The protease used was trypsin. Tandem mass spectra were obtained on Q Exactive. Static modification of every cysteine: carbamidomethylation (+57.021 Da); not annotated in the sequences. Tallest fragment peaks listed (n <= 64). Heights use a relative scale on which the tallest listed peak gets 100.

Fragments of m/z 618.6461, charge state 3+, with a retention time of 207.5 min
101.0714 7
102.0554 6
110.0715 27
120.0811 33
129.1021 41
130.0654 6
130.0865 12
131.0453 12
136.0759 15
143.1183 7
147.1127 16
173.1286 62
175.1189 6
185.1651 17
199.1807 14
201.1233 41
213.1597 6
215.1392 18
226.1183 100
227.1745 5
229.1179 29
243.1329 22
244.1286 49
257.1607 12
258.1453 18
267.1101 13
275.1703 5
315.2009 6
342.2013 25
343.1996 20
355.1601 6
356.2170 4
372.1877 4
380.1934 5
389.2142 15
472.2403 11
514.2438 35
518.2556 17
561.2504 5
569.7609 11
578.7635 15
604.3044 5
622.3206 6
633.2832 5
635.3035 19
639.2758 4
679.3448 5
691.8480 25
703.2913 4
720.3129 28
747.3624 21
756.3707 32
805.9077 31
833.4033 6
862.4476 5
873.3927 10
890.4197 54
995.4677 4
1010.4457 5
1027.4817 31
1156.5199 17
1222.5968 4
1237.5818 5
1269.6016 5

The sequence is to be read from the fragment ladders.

The precursor at m/z 618.6461, charge 3+, has a neutral mass of 1852.916 Da.

y-ion ladder, read starting at the C-terminus, from H2O plus a proton (19.018):
y1 147.1127: +128.0949 = K
y2 275.1703: +128.0576 = Q
y3 389.2142: +114.0439 = N
y4 518.2556: +129.0414 = E
y5 633.2832: +115.0276 = D
y6 720.3129: +87.0297 = S
y7 833.4033: +113.0904 = L/I
y8 890.4197: +57.0164 = G
y9 1027.4817: +137.0620 = H
y10 1156.5199: +129.0382 = E
y11 1269.6016: +113.0817 = L/I
Subtract the last y ion from the whole peptide (MH+): 584.32 = unidentified residues

b series, reading in from the N-terminus, initial value a proton (1.007):
b1 131.0453: +130.0380 = S with the terminal +43.01
b2 244.1286: +113.0833 = L/I
b3 343.1996: +99.0710 = V
b4 472.2403: +129.0407 = E

Across the two ladders, b 472.2403 to the complement of y 1269.6016: 113.09 = L/I

Record: peptide (+43.01)-SLVEIIEHGLSDENQK, matched; mass 1852.917 Da, calculated. Telling L from I takes more than these masses.

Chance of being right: 0.90
Identified fragments:
- 101.0714: Imm-Q
- 102.0554: Imm-E
- 110.0715: Imm-H
- 129.1021: y1-H2O
- 130.0865: y1-NH3
- 131.0453: b1
- 147.1127: y1
- 173.1286: internal LS-CO
- 185.1651: internal LV-CO
- 199.1807: internal II-CO
- 201.1233: internal LS
- 213.1597: internal LV
- 215.1392: internal EI-CO
- 226.1183: b2-H2O
- 227.1745: internal II
- 229.1179: internal VE
- 243.1329: internal EI
- 244.1286: b2
- 257.1607: y2-H2O
- 258.1453: y2-NH3
- 267.1101: internal EH
- 275.1703: y2
- 315.2009: a3
- 342.2013: internal LVE
- 343.1996: b3
- 356.2170: internal EII
- 372.1877: y3-NH3
- 380.1934: internal IEH
- 389.2142: y3
- 472.2403: b4
- 514.2438: y9++
- 518.2556: y4
- 569.7609: y10-H2O++
- 578.7635: y10++
- 633.2832: y5
- 635.3035: y11++
- 691.8480: y12++
- 703.2913: y6-NH3
- 720.3129: y6
- 747.3624: y13-H2O++
- 756.3707: y13++
- 805.9077: y14++
- 833.4033: y7
- 862.4476: y15++
- 873.3927: y8-NH3
- 890.4197: y8
- 1010.4457: y9-NH3
- 1027.4817: y9
- 1156.5199: y10
- 1269.6016: y11